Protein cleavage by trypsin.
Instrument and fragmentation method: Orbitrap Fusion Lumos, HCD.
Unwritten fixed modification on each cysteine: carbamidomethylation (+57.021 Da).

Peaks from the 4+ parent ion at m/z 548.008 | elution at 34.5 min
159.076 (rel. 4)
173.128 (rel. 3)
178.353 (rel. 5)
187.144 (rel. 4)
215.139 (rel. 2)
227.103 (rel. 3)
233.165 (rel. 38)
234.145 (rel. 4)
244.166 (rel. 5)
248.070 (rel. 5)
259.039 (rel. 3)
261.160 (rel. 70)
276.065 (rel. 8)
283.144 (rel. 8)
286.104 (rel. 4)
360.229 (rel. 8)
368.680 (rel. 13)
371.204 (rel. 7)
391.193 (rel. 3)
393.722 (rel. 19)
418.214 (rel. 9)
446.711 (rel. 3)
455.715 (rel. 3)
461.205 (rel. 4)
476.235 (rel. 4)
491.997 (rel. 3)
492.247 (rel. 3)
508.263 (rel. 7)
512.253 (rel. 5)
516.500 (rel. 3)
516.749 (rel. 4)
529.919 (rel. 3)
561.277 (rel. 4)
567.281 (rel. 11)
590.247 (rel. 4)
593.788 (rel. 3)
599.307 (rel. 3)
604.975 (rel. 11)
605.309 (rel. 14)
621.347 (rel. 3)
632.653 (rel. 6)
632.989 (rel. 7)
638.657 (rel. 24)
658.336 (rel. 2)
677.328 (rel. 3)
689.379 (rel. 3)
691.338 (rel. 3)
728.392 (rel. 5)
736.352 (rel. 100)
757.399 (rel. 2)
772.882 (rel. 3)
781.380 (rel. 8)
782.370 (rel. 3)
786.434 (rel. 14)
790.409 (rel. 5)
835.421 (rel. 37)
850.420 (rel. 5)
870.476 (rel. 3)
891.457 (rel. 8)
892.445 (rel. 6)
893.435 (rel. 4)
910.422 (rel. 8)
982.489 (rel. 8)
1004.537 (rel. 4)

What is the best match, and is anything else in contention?
DCTLLREDYLECLHHSK
Confidence in the match: confident

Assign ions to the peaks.
y2+ at 234.145 | a2+ at 248.070 | b2+ at 276.065 | y3+ at 371.204 | y6++ at 391.193 | y7-H2O++ at 446.711 | y7++ at 455.715 | y4+ at 508.263 | y8++ at 512.253 | y13+++ at 567.281 | y9++ at 593.788 | y14+++ at 604.975 | y14+++ iso1 at 605.309 | y5+ at 621.347 | y15+++ at 638.657 | y6+ at 781.380 | y13++ at 850.420 | y7+ at 910.422
Likely co-fragmented peptide: LFVPYAEEK (2+, m/z 548.29): b2+ at 261.160 | b3+ at 360.229 | y4+ at 476.235 | y6+ at 736.352 | y7+ at 835.421 | y8+ at 982.489